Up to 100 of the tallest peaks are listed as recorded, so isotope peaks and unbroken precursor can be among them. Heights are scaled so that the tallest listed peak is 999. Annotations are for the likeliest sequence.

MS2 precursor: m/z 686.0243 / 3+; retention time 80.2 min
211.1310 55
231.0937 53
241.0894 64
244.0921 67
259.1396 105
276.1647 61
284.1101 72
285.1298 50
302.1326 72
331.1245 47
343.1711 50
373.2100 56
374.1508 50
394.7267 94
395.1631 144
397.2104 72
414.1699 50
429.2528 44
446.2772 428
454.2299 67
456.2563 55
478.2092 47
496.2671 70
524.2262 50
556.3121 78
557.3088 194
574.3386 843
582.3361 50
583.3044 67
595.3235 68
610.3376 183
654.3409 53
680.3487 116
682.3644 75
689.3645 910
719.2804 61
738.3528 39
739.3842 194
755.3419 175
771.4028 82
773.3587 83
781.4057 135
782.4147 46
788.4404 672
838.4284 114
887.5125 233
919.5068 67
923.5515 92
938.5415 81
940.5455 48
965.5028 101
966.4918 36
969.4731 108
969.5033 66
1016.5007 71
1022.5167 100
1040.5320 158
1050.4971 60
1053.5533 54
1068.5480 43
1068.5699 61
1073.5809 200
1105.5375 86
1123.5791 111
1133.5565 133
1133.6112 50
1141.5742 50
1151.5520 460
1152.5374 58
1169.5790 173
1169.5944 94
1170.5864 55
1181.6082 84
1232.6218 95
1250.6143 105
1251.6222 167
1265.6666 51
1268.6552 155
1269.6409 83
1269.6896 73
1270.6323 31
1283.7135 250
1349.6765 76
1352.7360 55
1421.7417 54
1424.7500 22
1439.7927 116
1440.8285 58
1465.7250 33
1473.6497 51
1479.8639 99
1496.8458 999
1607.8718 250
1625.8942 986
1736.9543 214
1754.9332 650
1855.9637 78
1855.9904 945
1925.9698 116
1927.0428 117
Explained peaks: y2 at 276.16 | y4 at 446.28 | y5 at 574.34 | y6 at 689.36 | y7 at 788.44 | y7²⁺ at 394.73 | y8 at 887.51 | y10 at 1073.58 | y12 at 1283.71 | y13 at 1439.79 | y14 at 1496.85 | y15 at 1625.89 | y16 at 1754.93 | y17 at 1855.96 | y18 at 1927.04 | b3 at 302.13 | b7 at 773.36 | b10 at 1040.53 | b11 at 1169.58 | y2-NH3 at 259.14 | y4-NH3 at 429.25 | y5-H2O at 556.31 | y5-NH3 at 557.31 | y7-NH3 at 771.40 | y11-NH3 at 1169.59 | y12-H2O at 1265.67 | y15-H2O at 1607.87 | b7-H2O at 755.34 | b10-H2O at 1022.52 | b11-H2O at 1151.55 | b11-NH3 at 1152.54 | b12-H2O at 1250.61 | b12-NH3 at 1251.62 | b13-H2O at 1349.68 | b14-NH3 at 1465.73 | prec-NH3³⁺ at 680.35 | internal PLGE at 397.21 | b11 iso1 at 1170.59
Candidate sequences:
1) EATEEGRPLGEVVDQGLTR - 0.99
Modified residues: none
Formula: C85H142N26O33
Mass error: +13.5 ppm
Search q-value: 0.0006
Neutral mass: 2055.051 Da

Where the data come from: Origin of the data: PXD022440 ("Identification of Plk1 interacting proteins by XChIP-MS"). Origin (species): Xenopus laevis. The study asks which chromatin-bound and nuclear proteins interact with Polo-like kinase 1 during unperturbed DNA replication in Xenopus egg extracts. Sperm nuclei replicated in extract for 15 or 60 minutes were cross-linked, their chromatin was sheared, and it was immunoprecipitated with anti-Plk1 or pre-immune control serum before shotgun proteomics. The sample: material: chromatin immunoprecipitate from sperm nuclei replicated in egg extract; extract: formaldehyde cross-linked chromatin immunoprecipitation, in-gel tryptic digest. The protease here was trypsin. Instrument | TripleTOF 4600.